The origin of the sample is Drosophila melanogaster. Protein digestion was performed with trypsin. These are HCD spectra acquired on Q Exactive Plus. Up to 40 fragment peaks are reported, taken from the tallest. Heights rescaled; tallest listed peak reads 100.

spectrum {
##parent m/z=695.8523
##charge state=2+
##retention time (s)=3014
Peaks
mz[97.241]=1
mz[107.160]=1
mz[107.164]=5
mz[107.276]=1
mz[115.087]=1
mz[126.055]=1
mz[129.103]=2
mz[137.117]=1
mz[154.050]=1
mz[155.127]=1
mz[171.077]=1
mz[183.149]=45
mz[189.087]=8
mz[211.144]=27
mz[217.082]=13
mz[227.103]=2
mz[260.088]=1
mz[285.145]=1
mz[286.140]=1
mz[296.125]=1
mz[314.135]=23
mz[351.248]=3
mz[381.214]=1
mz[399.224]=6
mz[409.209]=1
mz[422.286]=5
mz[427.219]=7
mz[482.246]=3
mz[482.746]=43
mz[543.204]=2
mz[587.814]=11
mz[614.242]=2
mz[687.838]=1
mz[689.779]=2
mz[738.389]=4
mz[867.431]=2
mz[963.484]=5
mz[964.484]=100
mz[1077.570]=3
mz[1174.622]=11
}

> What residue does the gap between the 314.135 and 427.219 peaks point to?
A difference of 113.084 is observed; it matches leucine or isoleucine (L/I), residue mass 113.084.

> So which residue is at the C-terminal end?
That is lysine (K).

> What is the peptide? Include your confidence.
1. SEPIPESNDAPVK(+8) (0.99)

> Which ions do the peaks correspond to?
155.13 = y1 | 351.25 = y3 | 422.29 = y4 | 738.39 = y7 | 867.43 = y8 | 964.48 = y9 | 482.75 = y9++ | 1077.57 = y10 | 1174.62 = y11 | 587.81 = y11++ | 217.08 = b2 | 314.14 = b3 | 427.22 = b4 | 137.12 = y1-H2O | 296.13 = b3-H2O | 409.21 = b4-H2O | 189.09 = a2 | 286.14 = a3 | 399.22 = a4 | 183.15 = int(PI-CO) | 211.14 = int(PI) | 227.10 = int(EP) | 543.20 = int(PESND) | 614.24 = int(PESNDA)

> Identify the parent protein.
Protein disulfide-isomerase (Q9TWZ1), residues 355 to 367; the same sequence is also encoded elsewhere (other genes: 1).

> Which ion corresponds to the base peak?
The signal at m/z 964.484 is annotated y9: the last 9 residues (PESNDAPVK), charge 1+.

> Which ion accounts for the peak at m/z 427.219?
The annotation at m/z 427.219 is b4, which stands for the first 4 residues (SEPI), charge 1+.